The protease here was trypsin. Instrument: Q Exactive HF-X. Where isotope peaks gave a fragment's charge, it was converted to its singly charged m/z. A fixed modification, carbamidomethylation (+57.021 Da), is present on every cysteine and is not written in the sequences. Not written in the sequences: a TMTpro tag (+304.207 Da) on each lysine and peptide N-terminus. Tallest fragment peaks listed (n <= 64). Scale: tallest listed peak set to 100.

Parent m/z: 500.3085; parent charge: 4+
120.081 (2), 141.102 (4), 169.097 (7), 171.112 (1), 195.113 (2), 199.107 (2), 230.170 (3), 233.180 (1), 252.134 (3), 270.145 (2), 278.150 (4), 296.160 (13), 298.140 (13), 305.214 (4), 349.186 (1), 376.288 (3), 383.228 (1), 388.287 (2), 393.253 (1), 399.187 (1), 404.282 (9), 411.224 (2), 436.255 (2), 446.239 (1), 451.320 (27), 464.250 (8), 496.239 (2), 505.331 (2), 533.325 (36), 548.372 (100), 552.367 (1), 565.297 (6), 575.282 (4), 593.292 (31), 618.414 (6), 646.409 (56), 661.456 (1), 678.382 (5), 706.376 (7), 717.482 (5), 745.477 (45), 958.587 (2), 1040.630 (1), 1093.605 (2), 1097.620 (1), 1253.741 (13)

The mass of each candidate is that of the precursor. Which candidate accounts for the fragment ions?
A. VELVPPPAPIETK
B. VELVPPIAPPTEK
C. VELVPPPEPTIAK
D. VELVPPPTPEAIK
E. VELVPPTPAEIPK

E, i.e. VELVPPTPAEIPK.

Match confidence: 0.99
Explained peaks: 141.102 internal PA-28, 169.097 internal PA, 171.112 internal PT-28, 195.113 internal PP, 199.107 internal PT, 252.134 internal TPA-18, 270.145 internal TPA, 278.150 internal PPT-18, 296.160 internal PPT, 298.140 internal PAE, 305.214 whole tag, 376.288 a1, 399.187 internal TPAE, 404.282 b1, 411.224 internal PAEI, 451.320 y1, 464.250 internal PPTPA, 496.239 internal PTPAE, 505.331 a2, 533.325 b2, 548.372 y2, 593.292 internal PPTPAE, 618.414 a3, 646.409 b3, 661.456 y3, 717.482 a4, 745.477 b4, 958.587 y6, 1040.630 b7, 1253.741 y9